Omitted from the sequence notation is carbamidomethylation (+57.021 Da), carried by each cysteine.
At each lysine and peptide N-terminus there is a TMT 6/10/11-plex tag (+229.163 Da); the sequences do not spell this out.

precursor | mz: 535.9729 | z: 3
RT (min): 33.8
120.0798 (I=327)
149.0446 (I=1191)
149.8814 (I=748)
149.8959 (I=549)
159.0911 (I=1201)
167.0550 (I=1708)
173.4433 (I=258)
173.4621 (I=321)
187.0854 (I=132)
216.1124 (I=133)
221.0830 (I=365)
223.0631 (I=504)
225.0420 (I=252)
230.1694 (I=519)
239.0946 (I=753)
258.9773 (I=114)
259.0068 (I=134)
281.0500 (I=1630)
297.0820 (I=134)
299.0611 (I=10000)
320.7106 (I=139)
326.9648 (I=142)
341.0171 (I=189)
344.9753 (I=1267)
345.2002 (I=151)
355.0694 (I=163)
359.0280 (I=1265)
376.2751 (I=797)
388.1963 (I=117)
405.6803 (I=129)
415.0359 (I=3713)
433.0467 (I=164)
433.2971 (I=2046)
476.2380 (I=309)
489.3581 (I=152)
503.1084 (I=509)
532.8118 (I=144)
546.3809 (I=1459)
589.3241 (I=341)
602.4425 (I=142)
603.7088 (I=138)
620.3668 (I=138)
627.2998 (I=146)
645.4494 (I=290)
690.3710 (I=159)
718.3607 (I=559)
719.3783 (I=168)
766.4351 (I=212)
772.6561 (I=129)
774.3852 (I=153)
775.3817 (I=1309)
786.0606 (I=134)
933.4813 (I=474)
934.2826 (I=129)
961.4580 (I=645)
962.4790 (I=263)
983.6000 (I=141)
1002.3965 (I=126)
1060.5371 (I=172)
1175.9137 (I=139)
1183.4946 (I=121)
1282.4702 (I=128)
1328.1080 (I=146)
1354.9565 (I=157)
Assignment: DMIEGWVLGK
Estimated confidence: 99%
Molecular formula: C68[13C]8H122N14[15N]2O19S
Precursor mass error: -2.1 ppm
Matched intensity: 25%
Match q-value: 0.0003
Protein's organism: Arabidopsis thaliana
Precursor neutral mass: 1604.897 Da
Stretches of unproven order: none
Interpreted peaks:
ion	m/z
immonium W	159.0911
intact tag	230.1694
b1	345.2002
y1	376.2751
y2	433.2971
b2	476.2380
y3	546.3809
b3	589.3241
y4	645.4494
a4	690.3710
b4	718.3607
b5	775.3817
b6	961.4580
b7	1060.5371

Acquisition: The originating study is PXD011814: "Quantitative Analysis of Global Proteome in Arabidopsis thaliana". The origin of the sample is Arabidopsis thaliana. For digestion, trypsin was used. Note that the data were acquired on Q Exactive with HCD fragmentation.